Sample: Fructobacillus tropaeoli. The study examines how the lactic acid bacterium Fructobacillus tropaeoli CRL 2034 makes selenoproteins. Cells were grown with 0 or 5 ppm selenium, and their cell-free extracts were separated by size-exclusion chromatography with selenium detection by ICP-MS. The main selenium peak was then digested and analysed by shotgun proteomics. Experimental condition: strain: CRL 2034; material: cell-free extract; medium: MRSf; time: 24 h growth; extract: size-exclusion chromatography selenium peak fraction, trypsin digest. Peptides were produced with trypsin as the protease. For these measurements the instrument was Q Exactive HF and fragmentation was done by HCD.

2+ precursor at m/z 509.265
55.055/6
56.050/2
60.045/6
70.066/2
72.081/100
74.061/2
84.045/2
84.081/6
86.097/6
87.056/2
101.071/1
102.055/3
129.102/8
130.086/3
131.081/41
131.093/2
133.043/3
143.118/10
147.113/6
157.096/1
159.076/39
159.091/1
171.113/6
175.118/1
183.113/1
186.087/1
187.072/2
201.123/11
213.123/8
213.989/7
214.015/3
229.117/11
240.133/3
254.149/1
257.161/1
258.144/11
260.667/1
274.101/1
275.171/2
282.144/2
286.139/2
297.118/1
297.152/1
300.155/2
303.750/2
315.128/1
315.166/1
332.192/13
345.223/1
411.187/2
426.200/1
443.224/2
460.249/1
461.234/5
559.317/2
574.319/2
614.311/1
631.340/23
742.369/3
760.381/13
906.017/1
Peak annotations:
mz,ion
147.113,y1 +K
275.171,y2 +Q
332.192,y3 +G
461.234,y4 +E
574.319,y5 +L
631.340,y6 +G
760.381,y7 +E
159.076,b2 +SA
258.144,b3 +V
129.102,y1-H2O
130.086,y1-NH3
257.161,y2-H2O
315.166,y3-NH3
443.224,y4-H2O
614.311,y6-NH3
742.369,y7-H2O
240.133,b3-H2O
426.200,b5-H2O
60.045,a1
131.081,a2
143.118,internal-AV-CO
171.113,internal-AV
186.087,internal-GQ
187.072,internal-EG
201.123,internal-VE-CO
229.117,internal-VE
282.144,internal-AVE-H2O
286.139,internal-VEG
297.118,internal-EGQ-H2O
300.155,internal-AVE
315.128,internal-EGQ
72.081,immonium V
84.045,immonium E-H2O
84.081,immonium K-NH3
86.097,immonium L/I
101.071,immonium Q
102.055,immonium E
Suggested sequence: SAVEGLEGQK [confident]
Formula: C42H72N12O17; Calculated monoisotopic mass: 1016.5138 Da; Matched intensity: 87%; Bonds covered: 8 of 9; Protein match: Probable potassium transport system protein Kup (kup, A0A3F3H1F0); Observed mass: 1016.515 Da; Residues the ladder does not order: S1-A2